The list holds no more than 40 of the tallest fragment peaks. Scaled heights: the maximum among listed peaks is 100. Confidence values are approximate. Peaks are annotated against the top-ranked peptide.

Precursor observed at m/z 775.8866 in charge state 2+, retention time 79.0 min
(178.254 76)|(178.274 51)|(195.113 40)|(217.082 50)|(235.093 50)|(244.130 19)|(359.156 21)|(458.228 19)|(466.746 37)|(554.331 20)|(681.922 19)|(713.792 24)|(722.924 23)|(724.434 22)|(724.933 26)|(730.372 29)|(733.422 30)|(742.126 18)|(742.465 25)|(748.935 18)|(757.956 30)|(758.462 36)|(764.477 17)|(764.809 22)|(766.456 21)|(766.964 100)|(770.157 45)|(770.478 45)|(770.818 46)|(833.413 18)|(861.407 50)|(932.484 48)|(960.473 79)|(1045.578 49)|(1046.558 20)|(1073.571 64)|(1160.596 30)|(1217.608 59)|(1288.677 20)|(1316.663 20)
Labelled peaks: 235.093 is y(2) +DT, 730.372 is b(7), 861.407 is b(8) +M, 960.473 is b(9) +V, 1073.571 is b(10) +L, 1160.596 is b(11) +S, 1217.608 is b(12) +G, 1316.663 is b(13) +V, 217.082 is y(2)-18, 833.413 is a(8), 932.484 is a(9), 244.130 is int. SGV, 359.156 is int. SGVD
Shortlist:
#1 MGSRLGQMVLSGVDT, firm
Chemical formula: C63H111N19O22S2 | Calculated mass: 1549.7592 Da | Cleavages seen: 7 of 14 | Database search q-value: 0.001 | Species: Homo sapiens | Order not shown by the fragments: M1-Q7, D14-T15

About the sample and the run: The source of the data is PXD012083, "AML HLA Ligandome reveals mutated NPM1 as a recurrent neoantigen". Organism of origin: Homo sapiens. The sample: clinical group: acute myeloid leukemia; extract: HLA-bound peptides (immunoprecipitation). The peptides were not produced by a protease digestion step. Acquired with HCD fragmentation.